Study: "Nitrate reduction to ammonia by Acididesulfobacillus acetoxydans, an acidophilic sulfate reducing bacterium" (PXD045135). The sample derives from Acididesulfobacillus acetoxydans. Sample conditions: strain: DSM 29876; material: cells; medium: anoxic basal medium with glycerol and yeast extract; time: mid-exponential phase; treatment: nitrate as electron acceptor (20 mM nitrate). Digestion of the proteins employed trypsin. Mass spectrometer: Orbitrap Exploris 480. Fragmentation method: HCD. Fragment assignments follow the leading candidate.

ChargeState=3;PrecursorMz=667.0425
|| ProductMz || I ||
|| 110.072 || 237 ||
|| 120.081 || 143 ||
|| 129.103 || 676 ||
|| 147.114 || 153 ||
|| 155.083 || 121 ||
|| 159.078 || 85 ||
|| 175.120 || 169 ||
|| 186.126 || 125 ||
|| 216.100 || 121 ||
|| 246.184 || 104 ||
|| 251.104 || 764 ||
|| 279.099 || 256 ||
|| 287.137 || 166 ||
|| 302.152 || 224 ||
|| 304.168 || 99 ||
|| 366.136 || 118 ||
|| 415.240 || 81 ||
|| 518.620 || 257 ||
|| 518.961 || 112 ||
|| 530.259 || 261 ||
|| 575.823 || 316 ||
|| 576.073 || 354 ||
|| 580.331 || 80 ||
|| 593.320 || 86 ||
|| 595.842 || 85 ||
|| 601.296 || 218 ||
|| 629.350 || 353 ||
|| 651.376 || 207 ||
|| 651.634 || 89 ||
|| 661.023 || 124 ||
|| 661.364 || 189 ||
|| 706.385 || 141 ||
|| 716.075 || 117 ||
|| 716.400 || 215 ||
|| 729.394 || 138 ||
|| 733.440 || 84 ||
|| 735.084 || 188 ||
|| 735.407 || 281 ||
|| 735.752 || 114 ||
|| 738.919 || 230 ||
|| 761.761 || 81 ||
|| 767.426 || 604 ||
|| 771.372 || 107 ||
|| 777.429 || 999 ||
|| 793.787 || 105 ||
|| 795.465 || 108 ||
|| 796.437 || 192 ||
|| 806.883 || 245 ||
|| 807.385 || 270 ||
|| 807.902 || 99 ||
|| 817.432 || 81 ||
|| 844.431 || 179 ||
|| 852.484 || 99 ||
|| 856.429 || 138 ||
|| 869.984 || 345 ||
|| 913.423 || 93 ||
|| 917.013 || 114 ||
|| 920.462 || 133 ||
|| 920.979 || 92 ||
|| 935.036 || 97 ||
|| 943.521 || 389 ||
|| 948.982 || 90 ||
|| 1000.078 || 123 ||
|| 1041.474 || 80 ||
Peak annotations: 147.114 = y1; 733.440 = y12++; 943.521 = y16++; 129.103 = y1-H2O; 735.407 = y6-H2O; 661.023 = precursor-H2O+++; 661.364 = precursor-NH3+++; 110.072 = imm(H); 120.081 = imm(F)
Likeliest peptide: LGESFKLVSERLEQVHK
Probability: 0.60
Precursor neutral mass: 1998.106 Da